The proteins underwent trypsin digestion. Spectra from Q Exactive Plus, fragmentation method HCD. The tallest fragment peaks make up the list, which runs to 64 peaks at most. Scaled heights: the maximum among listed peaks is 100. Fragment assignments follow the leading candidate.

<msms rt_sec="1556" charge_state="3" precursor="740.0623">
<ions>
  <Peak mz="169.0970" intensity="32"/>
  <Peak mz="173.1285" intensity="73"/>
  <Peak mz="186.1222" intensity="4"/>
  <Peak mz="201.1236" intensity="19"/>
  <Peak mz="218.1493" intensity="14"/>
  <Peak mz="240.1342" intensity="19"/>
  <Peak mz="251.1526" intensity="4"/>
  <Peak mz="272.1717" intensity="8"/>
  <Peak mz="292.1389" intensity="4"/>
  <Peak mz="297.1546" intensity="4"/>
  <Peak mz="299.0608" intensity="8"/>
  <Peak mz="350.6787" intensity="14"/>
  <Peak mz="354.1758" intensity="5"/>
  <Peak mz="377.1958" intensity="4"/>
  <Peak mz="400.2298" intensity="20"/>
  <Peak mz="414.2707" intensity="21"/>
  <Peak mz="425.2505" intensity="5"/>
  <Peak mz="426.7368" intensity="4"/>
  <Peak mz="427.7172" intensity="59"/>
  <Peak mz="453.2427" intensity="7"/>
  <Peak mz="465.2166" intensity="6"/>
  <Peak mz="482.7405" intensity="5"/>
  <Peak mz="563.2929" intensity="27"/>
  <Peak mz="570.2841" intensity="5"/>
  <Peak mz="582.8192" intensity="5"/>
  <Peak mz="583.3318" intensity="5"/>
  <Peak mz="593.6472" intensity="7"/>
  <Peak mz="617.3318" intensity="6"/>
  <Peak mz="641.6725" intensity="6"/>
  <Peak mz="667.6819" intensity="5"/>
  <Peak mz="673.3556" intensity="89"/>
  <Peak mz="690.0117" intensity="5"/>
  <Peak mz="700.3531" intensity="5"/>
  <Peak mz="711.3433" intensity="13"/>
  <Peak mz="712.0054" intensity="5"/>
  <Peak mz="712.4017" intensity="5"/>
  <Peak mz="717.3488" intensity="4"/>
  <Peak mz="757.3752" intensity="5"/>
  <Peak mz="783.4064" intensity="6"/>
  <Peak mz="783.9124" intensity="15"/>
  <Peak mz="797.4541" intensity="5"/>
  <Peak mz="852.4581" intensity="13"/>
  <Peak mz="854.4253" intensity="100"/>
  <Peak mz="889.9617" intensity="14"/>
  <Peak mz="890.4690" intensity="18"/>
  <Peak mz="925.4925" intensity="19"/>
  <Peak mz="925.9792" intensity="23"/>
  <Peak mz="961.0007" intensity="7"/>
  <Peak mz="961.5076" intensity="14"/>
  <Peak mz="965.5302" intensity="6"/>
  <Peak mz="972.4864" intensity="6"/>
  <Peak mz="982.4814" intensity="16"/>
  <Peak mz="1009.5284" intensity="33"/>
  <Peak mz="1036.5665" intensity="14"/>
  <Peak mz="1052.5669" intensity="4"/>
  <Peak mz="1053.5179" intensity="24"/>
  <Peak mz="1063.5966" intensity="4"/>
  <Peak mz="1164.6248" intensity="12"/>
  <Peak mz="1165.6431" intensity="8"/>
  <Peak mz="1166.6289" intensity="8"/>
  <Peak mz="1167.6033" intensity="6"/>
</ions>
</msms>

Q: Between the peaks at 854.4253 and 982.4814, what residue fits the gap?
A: The distance between the peaks is 128.0561, which fits the residue mass of glutamine (Q), 128.0586.

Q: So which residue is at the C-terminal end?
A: R, that is, arginine.

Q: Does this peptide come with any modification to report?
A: Negative.

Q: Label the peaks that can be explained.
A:
272.17  y2 +PR
400.23  y4 +GA
563.29  y5 +Y
700.35  y6 +H
350.68  y6 2+
757.38  y7 +G
854.43  y8 +P
427.72  y8 2+
982.48  y9 +Q
1053.52  y10 +A
783.41  y15 2+
889.96  y18 2+ +GGV
925.49  y19 2+ +A
961.00  y20 2+ +A
1009.53  y21 2+ +P
673.36  y21 3+
201.12  b2 +TV
1052.57  b12
1165.64  b13 +I
583.33  b13 2+
852.46  y17-H2O 2+
173.13  a2
169.10  int. PA
186.12  int. GK
240.13  int. PAA
292.14  int. PGH
297.15  int. AQP
354.18  int. AQPG
453.24  int. PAAGGV
890.47  y18 2+ M+1
961.51  y20 2+ M+1

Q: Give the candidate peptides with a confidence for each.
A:
1) TVPAAGGVGKDVIAQPGHYGAPR - secure